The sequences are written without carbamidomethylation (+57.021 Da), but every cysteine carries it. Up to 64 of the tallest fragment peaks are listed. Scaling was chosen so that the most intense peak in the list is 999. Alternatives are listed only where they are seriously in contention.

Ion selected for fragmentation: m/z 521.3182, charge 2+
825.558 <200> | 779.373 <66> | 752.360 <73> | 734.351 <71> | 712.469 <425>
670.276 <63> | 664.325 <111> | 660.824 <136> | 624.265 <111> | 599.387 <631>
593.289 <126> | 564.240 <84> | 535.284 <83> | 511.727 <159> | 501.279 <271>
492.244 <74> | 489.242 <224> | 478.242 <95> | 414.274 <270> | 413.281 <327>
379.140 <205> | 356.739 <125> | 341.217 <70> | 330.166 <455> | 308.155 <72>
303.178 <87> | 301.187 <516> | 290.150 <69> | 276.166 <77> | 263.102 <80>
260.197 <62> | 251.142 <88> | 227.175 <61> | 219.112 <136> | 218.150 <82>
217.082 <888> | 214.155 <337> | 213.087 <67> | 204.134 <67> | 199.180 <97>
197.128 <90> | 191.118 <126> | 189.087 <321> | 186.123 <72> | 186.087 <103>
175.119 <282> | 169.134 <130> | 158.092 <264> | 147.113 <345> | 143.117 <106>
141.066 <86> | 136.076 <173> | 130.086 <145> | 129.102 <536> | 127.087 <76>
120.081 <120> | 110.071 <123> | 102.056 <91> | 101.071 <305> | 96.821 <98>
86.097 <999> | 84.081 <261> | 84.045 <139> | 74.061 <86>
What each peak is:
y1 147.113
y2 218.150
y4 414.274
y6 599.387
y7 712.469
y7 2+ 356.739
y8 825.558
y8 2+ 413.281
b2 217.082
b3 330.166
y1-H2O 129.102
y1-NH3 130.086
a2 189.087
int(PV-CO) 169.134
int(GK) 186.123
int(PV) 197.128
int(LL-CO) 199.180
int(LL) 227.175
immonium E-H2O 84.045
immonium K-NH3 84.081
immonium L/I 86.097
immonium E 102.056
First choice: SELLGKPVAK (confidence 99%)
Modifications: none
Elemental formula: C47H84N12O14
Monoisotopic mass: 1040.6230 Da
Matched intensity: 54%
Backbone bonds with an ion: 6 of 9
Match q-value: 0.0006
Cleavage: one end was not made by the enzyme

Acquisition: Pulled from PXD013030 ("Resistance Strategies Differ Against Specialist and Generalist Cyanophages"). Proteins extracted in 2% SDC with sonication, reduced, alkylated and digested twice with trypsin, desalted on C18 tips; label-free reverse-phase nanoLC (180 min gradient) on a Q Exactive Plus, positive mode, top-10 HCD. The sample: organism: Synechococcus; treatment: uninfected. Enzyme: trypsin. Method used for fragmentation: HCD.